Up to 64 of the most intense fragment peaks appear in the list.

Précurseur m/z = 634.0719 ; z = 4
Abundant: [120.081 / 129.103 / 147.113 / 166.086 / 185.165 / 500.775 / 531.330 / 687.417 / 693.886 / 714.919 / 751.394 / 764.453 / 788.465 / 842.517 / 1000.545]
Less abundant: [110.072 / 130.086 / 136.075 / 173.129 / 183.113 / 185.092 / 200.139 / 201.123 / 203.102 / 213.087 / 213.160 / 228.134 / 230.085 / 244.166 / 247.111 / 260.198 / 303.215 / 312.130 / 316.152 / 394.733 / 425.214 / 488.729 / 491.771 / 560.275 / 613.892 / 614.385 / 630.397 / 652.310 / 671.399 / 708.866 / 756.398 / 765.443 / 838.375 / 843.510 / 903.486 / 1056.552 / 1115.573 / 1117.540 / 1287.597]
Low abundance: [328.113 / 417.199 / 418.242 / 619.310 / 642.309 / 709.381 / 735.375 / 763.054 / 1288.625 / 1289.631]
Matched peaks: 129.103 (y1-H2O+); 130.086 (y1-NH3+); 147.113 (y1+); 183.113 (b2-CH4SO+); 247.111 (b2+); 303.215 (y2+); 316.152 (internal TVD); 328.113 (internal DPD); 394.733 (y7++); 417.199 (internal TTVD); 418.242 (y3+); 491.771 (y9-H2O++); 500.775 (y9++); 531.330 (y4+); 630.397 (y5+); 687.417 (y6+); 708.866 (y13++); 756.398 (y14-H2O++); 763.054 (y20+++); 788.465 (y7+); 903.486 (y8+); 1000.545 (y9+); 1115.573 (y10+); 1117.540 (b9+)
Proposed sequence: VM(ox)AC(cam)PRC(cam)ILTTVDPDTGVIDRK
Reliability: very high, 99%
PTMs: oxidation on M2, carbamidomethylation on C4 and carbamidomethylation on C7 | Molecular formula: C105H181N31O35S3 | Calculated mass: 2532.2499 Da | Mass error: +3.4 ppm | Measured neutral mass: 2532.258 Da | Residues the ladder does not order: V1-M2, A3-L9, T10-V12

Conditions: The analysed material came from Homo sapiens. Experimental condition: method: Q Exactive, LC-MS/MS. The proteins were cleaved with trypsin. For these spectra the fragmentation method was HCD.